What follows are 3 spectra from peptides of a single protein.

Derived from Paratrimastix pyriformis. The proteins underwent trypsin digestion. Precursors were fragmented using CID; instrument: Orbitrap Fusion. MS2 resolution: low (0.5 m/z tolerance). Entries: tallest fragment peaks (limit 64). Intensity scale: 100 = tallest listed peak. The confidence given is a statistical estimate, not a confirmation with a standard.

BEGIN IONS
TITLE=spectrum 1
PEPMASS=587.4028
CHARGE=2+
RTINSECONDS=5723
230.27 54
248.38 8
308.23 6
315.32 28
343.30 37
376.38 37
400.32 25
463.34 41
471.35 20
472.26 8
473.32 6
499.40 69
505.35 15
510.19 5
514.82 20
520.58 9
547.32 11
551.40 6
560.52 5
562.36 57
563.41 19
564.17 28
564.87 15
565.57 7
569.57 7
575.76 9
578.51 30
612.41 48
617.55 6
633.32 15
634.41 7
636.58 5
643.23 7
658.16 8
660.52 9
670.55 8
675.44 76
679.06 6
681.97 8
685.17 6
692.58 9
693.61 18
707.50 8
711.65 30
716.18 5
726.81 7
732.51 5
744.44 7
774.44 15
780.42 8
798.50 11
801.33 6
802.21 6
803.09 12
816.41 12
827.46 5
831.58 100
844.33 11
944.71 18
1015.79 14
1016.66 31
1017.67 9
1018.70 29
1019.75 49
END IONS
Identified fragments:
m/z 315.32: a1
m/z 343.30: b1
m/z 376.38: y1
m/z 400.32: b2
m/z 463.34: y2
m/z 471.35: a3
m/z 499.40: b3
m/z 562.36: y3
m/z 563.41: y3 isotope
m/z 578.51: precursor-H2O++
m/z 612.41: b4
m/z 675.44: y4
m/z 693.61: b5-H2O
m/z 711.65: b5
m/z 774.44: y5
m/z 798.50: b6
m/z 831.58: y6
Best candidate: [TMT6plex]-IGVIVSK[TMT6plex] 99%

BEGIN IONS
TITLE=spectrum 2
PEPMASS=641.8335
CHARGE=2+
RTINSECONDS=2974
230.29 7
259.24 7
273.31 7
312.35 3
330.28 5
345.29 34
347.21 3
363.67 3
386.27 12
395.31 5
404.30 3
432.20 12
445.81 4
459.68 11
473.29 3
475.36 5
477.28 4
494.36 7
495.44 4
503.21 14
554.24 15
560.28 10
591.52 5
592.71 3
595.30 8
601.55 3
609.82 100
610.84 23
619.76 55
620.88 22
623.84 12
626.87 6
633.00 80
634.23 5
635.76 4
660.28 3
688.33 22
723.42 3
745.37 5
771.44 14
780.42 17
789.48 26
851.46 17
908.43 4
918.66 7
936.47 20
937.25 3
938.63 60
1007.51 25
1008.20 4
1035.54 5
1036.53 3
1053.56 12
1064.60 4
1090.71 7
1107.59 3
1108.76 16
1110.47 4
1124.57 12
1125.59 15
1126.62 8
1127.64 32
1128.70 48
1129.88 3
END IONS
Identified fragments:
m/z 259.24: y2-NH3
m/z 330.28: y3-NH3
m/z 345.29: b1
m/z 347.21: y3
m/z 404.30: a2
m/z 432.20: b2
m/z 475.36: a3
m/z 477.28: y4-NH3
m/z 494.36: y4
m/z 503.21: b3
m/z 560.28: b4
m/z 595.30: y5
m/z 633.00: precursor-H2O++
m/z 688.33: b5
m/z 723.42: y6
m/z 771.44: b6-H2O
m/z 780.42: y7
m/z 789.48: b6
m/z 851.46: y8
m/z 936.47: b7
m/z 938.63: y9
m/z 1007.51: b8
m/z 1108.76: b9
Best candidate: [TMT6plex]-DSAGQTFATR 99%

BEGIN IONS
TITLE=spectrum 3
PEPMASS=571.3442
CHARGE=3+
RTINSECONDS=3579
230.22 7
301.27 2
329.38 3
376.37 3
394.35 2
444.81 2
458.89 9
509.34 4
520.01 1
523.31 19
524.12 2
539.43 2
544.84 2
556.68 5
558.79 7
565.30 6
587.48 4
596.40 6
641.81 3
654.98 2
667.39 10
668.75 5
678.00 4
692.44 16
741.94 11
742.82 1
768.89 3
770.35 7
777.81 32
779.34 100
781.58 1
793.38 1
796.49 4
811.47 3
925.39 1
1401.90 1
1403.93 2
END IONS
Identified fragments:
m/z 301.27: a1
m/z 329.38: b1
m/z 376.37: y1
m/z 394.35: b3++
m/z 458.89: b4++
m/z 523.31: b5++
m/z 539.43: y2
m/z 558.79: b6++
m/z 587.48: b7++
m/z 596.40: y3
m/z 641.81: y7++
m/z 667.39: y4
m/z 692.44: y8++
m/z 796.49: y5
Best candidate: [TMT6plex]-VTK[TMT6plex]EEAGYK[TMT6plex] 99%

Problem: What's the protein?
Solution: 40S ribosomal protein S4 (PAPYR_1724, A0ABQ8UVP0).

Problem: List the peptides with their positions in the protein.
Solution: VTKEEAGYK (114-122), IGVIVSK (192-198), DSAGQTFATR (212-221).

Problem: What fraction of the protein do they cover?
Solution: Coverage = 26/273 residues = 10%.